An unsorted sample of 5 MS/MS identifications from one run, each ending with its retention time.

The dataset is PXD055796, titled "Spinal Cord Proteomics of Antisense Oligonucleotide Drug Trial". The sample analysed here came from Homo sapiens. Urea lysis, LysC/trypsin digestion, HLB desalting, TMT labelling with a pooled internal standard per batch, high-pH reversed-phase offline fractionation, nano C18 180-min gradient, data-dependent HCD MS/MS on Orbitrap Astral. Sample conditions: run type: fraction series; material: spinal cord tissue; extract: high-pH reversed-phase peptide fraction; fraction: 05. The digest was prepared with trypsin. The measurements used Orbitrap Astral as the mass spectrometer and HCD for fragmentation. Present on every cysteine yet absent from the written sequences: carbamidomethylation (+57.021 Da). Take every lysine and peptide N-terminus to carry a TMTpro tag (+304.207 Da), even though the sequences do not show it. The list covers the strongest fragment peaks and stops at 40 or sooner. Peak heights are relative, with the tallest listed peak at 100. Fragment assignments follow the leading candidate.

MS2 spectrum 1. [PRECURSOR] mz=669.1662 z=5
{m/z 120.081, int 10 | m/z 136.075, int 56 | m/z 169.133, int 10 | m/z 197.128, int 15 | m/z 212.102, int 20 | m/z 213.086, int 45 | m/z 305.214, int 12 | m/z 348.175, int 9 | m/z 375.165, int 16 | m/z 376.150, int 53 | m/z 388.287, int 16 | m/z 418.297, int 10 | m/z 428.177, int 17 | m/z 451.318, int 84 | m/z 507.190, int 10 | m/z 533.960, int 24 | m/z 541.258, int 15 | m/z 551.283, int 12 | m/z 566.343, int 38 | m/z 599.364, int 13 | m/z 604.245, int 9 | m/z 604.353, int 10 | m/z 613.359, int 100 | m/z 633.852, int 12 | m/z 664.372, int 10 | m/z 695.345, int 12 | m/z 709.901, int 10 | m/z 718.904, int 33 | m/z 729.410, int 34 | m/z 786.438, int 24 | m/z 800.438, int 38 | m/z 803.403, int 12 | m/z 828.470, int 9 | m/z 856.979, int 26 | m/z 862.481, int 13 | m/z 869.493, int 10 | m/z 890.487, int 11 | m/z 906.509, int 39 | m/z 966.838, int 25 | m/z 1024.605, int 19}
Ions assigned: [(451.318, "y1 +K"), (566.343, "y2 +D"), (729.410, "y3 +Y"), (828.470, "y4 +V"), (1024.605, "y6 +PV"), (551.283, "b2 +MD"), (664.372, "b3 +L"), (613.359, "b5(2+) +EK"), (718.904, "b7(2+) +PN"), (800.438, "b8(2+) +Y"), (856.979, "b9(2+) +I"), (906.509, "b10(2+) +V"), (604.353, "b5-18(2+)"), (709.901, "b7-18(2+)"), (169.133, "int VP-28"), (197.128, "int VP"), (212.102, "int PN"), (213.086, "int PD"), (375.165, "int PNY"), (376.150, "int PDY"), (507.190, "int PDYM"), (604.245, "int PDYMP"), (136.075, "immonium Y"), (305.214, "intact tag")]
Leading candidate: MDLEKPNYIVPDYMPVVYDK - 0.99
Recorded at 13.5 min

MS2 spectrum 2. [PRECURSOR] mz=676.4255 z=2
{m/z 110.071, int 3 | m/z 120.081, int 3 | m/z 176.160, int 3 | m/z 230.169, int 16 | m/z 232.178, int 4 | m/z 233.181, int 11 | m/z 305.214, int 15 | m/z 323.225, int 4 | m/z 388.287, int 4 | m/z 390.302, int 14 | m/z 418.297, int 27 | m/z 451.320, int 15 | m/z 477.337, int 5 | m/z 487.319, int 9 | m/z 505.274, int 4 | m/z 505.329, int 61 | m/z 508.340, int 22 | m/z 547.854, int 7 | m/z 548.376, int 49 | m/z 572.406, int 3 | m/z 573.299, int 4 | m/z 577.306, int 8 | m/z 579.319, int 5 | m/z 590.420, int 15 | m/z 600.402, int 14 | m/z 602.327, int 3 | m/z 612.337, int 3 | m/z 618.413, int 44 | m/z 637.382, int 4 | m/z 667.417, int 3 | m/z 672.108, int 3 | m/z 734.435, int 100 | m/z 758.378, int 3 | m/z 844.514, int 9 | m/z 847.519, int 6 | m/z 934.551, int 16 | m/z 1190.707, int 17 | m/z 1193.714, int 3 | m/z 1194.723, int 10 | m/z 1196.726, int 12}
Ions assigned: [(451.320, "y1 +K"), (508.340, "y2 +G"), (637.382, "y3 +E"), (734.435, "y4 +P"), (847.519, "y5 +I"), (934.551, "y6 +S"), (418.297, "b1 +L"), (505.329, "b2 +S"), (618.413, "b3 +I"), (844.514, "b5 +PE"), (487.319, "b2-18"), (600.402, "b3-18"), (390.302, "a1"), (477.337, "a2"), (590.420, "a3"), (667.417, "precursor-18(2+)"), (305.214, "intact tag")]
Leading candidate: LSIPEGK - 0.99
Recorded at 6.2 min

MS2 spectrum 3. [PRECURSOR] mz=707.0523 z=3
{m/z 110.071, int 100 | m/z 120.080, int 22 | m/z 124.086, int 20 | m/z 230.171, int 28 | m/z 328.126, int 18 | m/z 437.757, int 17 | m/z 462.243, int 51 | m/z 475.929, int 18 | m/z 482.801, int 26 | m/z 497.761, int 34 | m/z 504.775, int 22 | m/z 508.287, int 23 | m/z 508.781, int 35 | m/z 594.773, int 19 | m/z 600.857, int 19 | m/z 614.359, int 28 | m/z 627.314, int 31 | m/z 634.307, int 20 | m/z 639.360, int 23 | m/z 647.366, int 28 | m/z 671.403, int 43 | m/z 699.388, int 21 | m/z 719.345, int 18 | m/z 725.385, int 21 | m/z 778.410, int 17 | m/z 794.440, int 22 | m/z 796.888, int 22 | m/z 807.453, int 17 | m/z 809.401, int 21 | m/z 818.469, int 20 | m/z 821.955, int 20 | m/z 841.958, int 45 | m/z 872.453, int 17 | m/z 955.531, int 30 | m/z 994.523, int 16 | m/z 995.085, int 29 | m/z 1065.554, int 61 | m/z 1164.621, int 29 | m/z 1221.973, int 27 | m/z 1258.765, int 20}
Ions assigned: [(671.403, "y3 +YGK"), (818.469, "y4 +F"), (955.531, "y5 +H"), (647.366, "b3 +VEN"), (794.440, "b4 +F"), (994.523, "b6 +EA"), (1065.554, "b7 +A"), (1164.621, "b8 +V"), (110.071, "immonium H"), (120.080, "immonium F")]
Leading candidate: VENFEAAVHFYGK - 0.99
Recorded at 9.7 min

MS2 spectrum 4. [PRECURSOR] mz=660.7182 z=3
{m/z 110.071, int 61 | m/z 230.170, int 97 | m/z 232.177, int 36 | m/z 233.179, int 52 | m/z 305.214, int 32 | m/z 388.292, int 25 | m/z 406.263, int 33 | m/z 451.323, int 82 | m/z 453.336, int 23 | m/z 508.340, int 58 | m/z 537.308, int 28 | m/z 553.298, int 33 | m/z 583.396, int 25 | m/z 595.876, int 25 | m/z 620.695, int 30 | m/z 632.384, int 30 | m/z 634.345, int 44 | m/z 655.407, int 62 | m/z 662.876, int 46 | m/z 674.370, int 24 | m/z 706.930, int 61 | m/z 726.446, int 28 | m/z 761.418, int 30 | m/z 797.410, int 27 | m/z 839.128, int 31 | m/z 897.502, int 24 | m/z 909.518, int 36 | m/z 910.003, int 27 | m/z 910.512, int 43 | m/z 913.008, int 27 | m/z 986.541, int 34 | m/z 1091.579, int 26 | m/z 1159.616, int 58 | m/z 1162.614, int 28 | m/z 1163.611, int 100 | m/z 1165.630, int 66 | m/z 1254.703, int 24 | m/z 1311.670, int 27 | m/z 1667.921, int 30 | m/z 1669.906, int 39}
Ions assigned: [(451.323, "y1 +K"), (508.340, "y2 +G"), (655.407, "y3 +F"), (726.446, "y4 +A"), (986.541, "y6 +ME"), (1254.703, "b5"), (305.214, "intact tag")]
Leading candidate: KQEMEAFGK - 0.98
Recorded at 4.7 min

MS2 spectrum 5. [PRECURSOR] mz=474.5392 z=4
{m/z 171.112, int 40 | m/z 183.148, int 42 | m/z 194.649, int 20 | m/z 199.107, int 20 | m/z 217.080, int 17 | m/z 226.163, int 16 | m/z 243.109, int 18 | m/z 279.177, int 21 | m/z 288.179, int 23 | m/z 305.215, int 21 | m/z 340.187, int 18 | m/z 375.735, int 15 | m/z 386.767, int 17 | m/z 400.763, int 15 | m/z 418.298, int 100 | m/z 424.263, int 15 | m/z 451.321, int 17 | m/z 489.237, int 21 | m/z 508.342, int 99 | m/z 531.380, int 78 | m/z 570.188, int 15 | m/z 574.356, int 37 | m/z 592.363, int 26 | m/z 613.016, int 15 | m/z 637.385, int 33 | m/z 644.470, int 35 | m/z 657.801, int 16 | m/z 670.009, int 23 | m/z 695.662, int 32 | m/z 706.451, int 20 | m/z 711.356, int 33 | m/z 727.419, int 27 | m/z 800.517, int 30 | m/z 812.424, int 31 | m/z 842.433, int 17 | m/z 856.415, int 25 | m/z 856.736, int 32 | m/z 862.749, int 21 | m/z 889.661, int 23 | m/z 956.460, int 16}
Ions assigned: [(451.321, "y1 +K"), (226.163, "y1(2+)"), (508.342, "y2 +G"), (637.385, "y3 +E"), (375.735, "y4(2+) +I"), (424.263, "y5(2+) +P"), (418.298, "b1 +L"), (531.380, "b2 +L"), (644.470, "b3 +L"), (800.517, "b5-18"), (340.187, "int PIE"), (305.215, "intact tag")]
Leading candidate: LLLSSETPIEGK - 0.99
Recorded at 10.1 min